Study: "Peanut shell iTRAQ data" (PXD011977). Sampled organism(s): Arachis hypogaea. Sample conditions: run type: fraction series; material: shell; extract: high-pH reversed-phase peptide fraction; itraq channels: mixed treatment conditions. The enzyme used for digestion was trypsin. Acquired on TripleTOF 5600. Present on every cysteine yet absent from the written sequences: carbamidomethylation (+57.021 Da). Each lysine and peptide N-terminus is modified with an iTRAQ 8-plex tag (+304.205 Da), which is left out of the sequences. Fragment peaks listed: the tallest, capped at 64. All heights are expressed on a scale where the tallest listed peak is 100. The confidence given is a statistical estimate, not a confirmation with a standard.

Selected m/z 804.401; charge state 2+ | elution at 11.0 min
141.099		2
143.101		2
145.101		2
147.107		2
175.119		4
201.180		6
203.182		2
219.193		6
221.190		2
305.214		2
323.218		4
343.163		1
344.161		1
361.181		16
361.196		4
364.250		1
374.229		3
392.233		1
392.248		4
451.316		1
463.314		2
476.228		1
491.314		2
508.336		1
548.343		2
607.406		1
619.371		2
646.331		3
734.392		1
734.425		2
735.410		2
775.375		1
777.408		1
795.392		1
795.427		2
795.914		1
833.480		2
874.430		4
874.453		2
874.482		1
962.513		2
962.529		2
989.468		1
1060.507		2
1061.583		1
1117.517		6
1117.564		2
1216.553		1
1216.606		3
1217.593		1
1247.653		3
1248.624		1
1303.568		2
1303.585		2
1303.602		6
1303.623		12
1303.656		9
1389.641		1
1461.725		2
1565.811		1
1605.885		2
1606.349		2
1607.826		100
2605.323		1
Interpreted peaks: 175.119: y1, 361.181: y3, 874.430: y8, 989.468: y9, 1060.507: y10, 1117.517: y11, 392.248: b1, 491.314: b2, 548.343: b3, 619.371: b4, 734.392: b5, 833.480: b6, 962.513: b7, 1061.583: b8, 1247.653: b10, 344.161: y3-NH3, 364.250: a1, 463.314: a2, 795.392: precursor-H2O 2+, 795.914: precursor-NH3 2+, 1607.826: precursor, 343.163: internal-VGAD, 305.214: intact tag
ID: SVGADVEVADGER
Confidence: 0.99
Other contenders: none close
Formula: C59[13C]7H110N19[15N]O26
Theoretical neutral mass: 1606.8105 Da
Matched intensity: 60%
Bonds covered: 10 of 12
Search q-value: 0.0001
Source protein: Coatomer subunit beta' (Ahy_A07g037365, A0A445CII9)
Residues: 374-386
Organism: Arachis hypogaea
Measured neutral mass: 1606.787 Da
Order not shown by the fragments: A9-D10, G11-E12